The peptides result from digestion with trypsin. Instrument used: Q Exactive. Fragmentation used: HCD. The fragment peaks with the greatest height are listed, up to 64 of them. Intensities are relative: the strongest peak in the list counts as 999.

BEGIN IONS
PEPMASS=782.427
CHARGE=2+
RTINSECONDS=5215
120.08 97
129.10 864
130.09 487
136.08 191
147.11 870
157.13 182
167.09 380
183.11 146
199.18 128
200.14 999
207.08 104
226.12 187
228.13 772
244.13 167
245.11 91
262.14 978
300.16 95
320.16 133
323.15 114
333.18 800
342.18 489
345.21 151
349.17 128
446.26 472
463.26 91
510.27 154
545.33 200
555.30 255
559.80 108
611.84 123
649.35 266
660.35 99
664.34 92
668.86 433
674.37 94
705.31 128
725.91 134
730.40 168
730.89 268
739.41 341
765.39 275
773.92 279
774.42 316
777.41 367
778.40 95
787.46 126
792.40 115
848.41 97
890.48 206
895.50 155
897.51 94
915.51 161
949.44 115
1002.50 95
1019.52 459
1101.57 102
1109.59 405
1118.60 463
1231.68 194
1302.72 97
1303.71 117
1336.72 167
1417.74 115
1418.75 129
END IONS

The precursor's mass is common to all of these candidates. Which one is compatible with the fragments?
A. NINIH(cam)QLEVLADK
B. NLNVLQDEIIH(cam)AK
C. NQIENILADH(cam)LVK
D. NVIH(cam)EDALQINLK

A = NINIH(cam)QLEVLADK. b and y ions matched to peaks: 25 for A, 7 for B, 3 for C and 2 for D.

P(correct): 0.90
Annotation: {"y1 +K": 147.11, "y2 +D": 262.14, "y3 +A": 333.18, "y4 +L": 446.26, "y5 +V": 545.33, "y6 +E": 674.37, "y7 +L": 787.46, "y8 +Q": 915.51, "y9 +H(cam)": 1109.59, "y9^2+": 555.30, "y10^2+ +I": 611.84, "y11 +N": 1336.72, "y11^2+": 668.86, "b2 +NI": 228.13, "b3 +N": 342.18, "b5 +IH(cam)": 649.35, "b6 +Q": 777.41, "b7 +L": 890.48, "b8 +E": 1019.52, "b8^2+": 510.27, "b9 +V": 1118.60, "b9^2+": 559.80, "b10 +L": 1231.68, "b11 +A": 1302.72, "b12 +D": 1417.74, "y1-18": 129.10, "y1-17": 130.09, "y2-18": 244.13, "y2-17": 245.11, "y8-18": 897.51, "y11-17^2+": 660.35, "b8-17": 1002.50, "b9-17": 1101.57, "a2": 200.14, "parent-17^2+": 773.92, "int(LAD)": 300.16, "int(H(cam)Q)": 323.15, "parent-17^2+ iso1": 774.42, "b11 iso1": 1303.71, "b12 iso1": 1418.75}